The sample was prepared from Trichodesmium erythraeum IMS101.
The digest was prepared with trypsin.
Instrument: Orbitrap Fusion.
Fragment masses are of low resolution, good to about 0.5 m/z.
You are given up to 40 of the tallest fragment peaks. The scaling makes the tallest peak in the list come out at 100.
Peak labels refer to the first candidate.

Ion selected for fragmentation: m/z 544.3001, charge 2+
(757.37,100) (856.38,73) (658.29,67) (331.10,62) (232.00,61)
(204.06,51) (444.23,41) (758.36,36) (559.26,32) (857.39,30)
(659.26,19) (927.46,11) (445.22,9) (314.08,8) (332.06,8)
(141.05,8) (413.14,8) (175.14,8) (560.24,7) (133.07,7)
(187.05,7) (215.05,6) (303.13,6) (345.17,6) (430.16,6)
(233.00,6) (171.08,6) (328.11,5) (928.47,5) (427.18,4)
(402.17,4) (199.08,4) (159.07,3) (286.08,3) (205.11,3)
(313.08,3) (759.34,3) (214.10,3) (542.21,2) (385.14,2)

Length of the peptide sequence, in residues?
10 residues long.

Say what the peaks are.
133.07  a1
175.14  y1
204.06  a2
215.05  y2-NH3
232.00  b2 or y2
303.13  a3
313.08  b3-H2O
314.08  b3-NH3
328.11  y3-NH3
331.10  b3
345.17  y3
402.17  a4
413.14  b4-NH3
427.18  y4-NH3
430.16  b4
444.23  y4
445.22  y4 isotope
542.21  y5-NH3
559.26  y5
560.24  y5 isotope
658.29  y6
659.26  y6 isotope
757.37  y7
758.36  y7 isotope
856.38  y8 or b8
927.46  y9
928.47  y9 isotope

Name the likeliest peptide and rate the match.
1. C(+57.02)AVVVDVLGR	99%

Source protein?
Methyltransferase type 12 (Tery_1776, Q114N9), residues 166 to 175.

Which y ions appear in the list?
y1, y3, y4, y5, y6, y7 and y9.

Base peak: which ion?
The signal at m/z 757.37 corresponds to y7, namely the last 7 residues (VVDVLGR), charge 1+.